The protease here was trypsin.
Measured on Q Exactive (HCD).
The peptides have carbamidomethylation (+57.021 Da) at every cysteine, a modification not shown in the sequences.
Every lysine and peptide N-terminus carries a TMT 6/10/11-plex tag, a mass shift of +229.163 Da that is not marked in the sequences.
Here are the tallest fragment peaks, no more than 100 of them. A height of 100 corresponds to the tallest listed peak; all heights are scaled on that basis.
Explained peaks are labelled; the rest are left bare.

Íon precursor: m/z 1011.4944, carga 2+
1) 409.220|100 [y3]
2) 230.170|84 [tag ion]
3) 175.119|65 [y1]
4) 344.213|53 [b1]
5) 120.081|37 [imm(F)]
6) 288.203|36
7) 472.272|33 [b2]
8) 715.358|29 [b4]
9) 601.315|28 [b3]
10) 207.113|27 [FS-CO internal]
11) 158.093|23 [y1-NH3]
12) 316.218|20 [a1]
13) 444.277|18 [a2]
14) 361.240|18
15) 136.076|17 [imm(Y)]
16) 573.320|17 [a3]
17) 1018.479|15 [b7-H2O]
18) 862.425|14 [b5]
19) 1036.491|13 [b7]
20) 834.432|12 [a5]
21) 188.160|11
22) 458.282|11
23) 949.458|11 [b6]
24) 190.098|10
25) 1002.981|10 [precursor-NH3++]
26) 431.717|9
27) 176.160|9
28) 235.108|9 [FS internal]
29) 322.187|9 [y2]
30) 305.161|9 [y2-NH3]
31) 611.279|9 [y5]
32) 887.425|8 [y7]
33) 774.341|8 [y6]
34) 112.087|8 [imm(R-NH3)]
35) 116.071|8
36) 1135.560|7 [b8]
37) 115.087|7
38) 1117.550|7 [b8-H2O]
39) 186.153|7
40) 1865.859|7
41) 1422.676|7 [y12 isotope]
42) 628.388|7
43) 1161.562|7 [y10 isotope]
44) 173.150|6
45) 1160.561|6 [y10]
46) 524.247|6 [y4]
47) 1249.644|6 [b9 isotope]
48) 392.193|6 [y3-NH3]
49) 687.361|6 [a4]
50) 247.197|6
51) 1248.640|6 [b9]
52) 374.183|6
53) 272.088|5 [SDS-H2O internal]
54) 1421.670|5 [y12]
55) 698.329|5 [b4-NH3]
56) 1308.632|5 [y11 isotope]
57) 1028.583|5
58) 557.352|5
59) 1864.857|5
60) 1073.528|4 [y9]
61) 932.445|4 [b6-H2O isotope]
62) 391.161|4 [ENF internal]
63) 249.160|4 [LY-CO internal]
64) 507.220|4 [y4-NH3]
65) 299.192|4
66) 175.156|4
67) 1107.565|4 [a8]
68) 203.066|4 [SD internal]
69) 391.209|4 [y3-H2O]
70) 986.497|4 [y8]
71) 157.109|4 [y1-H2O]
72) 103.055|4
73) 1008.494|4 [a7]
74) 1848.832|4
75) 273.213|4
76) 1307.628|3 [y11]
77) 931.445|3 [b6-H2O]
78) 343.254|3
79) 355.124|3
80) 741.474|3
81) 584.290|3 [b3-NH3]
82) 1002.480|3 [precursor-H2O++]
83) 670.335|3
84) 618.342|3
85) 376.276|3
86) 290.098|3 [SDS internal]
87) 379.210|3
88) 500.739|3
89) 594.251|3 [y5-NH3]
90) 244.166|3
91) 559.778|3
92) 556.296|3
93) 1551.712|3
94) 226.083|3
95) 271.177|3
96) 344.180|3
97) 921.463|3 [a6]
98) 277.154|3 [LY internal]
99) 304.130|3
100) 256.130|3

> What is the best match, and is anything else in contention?
NQENFSSVLYSDSFR [confident]

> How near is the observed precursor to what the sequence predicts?
theoretical_mz=1011.4919; error=+2.4 ppm.